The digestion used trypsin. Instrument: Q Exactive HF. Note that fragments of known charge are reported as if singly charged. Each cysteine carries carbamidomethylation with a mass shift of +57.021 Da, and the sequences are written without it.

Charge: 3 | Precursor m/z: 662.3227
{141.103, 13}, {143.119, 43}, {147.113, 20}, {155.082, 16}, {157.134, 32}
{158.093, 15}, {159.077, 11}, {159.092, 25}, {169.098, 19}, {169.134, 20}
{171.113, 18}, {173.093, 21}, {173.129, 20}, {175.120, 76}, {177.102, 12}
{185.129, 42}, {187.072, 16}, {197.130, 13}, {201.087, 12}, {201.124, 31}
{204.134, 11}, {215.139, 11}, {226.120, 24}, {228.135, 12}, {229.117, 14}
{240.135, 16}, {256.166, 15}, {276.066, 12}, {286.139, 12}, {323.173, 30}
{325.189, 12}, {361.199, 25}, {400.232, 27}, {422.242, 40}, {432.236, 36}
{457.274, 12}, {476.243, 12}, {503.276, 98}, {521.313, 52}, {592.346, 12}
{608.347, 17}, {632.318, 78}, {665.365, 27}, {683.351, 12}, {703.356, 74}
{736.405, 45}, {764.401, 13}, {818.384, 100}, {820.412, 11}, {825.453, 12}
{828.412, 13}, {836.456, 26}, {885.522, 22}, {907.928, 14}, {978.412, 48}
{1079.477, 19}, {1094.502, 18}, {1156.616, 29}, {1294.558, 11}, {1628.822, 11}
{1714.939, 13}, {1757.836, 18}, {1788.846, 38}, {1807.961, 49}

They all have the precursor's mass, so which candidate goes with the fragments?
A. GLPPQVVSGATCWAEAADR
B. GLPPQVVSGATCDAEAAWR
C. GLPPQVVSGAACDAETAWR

Candidate B, GLPPQVVSGATCDAEAAWR.

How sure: 99%
Fragment assignments:
| m/z | ion |
|---|---|
| 818.384 | y7 |
| 503.276 | y4 |
| 632.318 | y5 |
| 175.120 | y1 |
| 703.356 | y6 |
| 521.313 | internal PPQVV |
| 978.412 | y8 |
| 143.119 | a2 |
| 422.242 | internal PPQV |
| 432.236 | y3 |
| 323.173 | internal PPQ |
| 361.199 | y2 |
| 159.092 | immonium W |
| 226.120 | internal PQ |
| 173.093 | internal AT |
| 1079.477 | y9 |
| 171.113 | b2 |
| 608.347 | internal PPQVVS |
| 155.082 | internal AT-H2O |
| 187.072 | internal DA |
| 158.093 | y1-NH3 |
| 907.928 | y17(2+) |
| 276.066 | internal CD |
| 201.087 | internal AE |
| 228.135 | internal QV |
| 325.189 | internal PQV |
| 592.346 | b6 |
| 1294.558 | y12 |
| 159.077 | internal DA-CO |